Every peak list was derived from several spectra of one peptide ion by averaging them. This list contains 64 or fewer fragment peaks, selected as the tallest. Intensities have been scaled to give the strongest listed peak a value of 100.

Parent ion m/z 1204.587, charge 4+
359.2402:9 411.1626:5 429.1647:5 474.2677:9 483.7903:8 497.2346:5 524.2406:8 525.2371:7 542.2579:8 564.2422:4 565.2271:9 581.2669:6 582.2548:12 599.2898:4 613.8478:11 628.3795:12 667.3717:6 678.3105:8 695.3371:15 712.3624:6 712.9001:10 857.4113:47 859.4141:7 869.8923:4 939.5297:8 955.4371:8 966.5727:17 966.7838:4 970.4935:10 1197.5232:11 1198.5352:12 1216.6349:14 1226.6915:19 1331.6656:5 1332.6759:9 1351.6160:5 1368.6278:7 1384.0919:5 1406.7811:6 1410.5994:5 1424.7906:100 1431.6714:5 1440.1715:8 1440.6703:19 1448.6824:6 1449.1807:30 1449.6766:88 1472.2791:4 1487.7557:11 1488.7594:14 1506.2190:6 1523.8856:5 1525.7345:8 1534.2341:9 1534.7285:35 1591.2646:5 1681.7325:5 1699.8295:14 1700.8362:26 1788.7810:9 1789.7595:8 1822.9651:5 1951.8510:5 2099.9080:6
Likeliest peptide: IDADHEHIAIKEAN(deam)N(deam)LGIPVFAIVDTN(deam)SDPDGVDFVIPGNDDAIR [low, 60%]
Fragment ions: y3 = 359.24, y4 = 474.27, y8 = 857.41, y9 = 970.49, y11 = 1216.63, y12 = 1331.67, y14 = 1487.76, y14 isotope = 1488.76, y16 = 1699.83, y16 isotope = 1700.84

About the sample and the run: The sample was obtained from Escherichia coli. Precursors were fragmented using HCD.